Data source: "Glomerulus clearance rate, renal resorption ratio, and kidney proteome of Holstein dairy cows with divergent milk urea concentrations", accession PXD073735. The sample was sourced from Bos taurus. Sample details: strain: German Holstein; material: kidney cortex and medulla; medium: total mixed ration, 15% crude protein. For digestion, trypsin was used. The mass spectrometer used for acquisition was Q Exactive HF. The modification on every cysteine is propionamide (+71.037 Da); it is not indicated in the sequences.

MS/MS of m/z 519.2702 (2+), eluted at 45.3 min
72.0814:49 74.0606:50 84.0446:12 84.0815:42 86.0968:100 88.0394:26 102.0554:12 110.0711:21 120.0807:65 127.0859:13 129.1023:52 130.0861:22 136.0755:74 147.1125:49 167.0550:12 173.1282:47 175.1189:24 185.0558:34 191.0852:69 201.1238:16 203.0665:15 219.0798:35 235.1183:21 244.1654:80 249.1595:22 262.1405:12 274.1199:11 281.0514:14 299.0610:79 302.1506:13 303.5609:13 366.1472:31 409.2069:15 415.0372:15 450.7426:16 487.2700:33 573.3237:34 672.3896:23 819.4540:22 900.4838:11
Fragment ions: y1 +K (147.1125), y2 +P (244.1654), y5 +SEL (573.3237), y6 +V (672.3896), y7 +F (819.4540), b2 +M[+15.9949]A (219.0798), b3 +F (366.1472), y1-H2O (129.1023), y1-NH3 (130.0861), b3-CH4SO (302.1506), a2 (191.0852), precursor-CH4SO++ (487.2700), immonium V (72.0814), immonium E-H2O (84.0446), immonium K-NH3 (84.0815), immonium L/I (86.0968), immonium E (102.0554), immonium F (120.0807)
Proposed sequence: M[+15.9949]AFVSELPK
Est. probability: 0.99
Alternatives: none close
Formula: C47H76N10O14S | Calculated mass: 1036.5263 Da | Backbone bonds with an ion: 5 of 8 | Source protein: medium-chain acyl-CoA ligase (ACSM5, E1BHV3) | Taxon: Bos taurus | Measured neutral mass: 1036.526 Da | Residues whose order the peaks leave open: M1-A2, S5-L7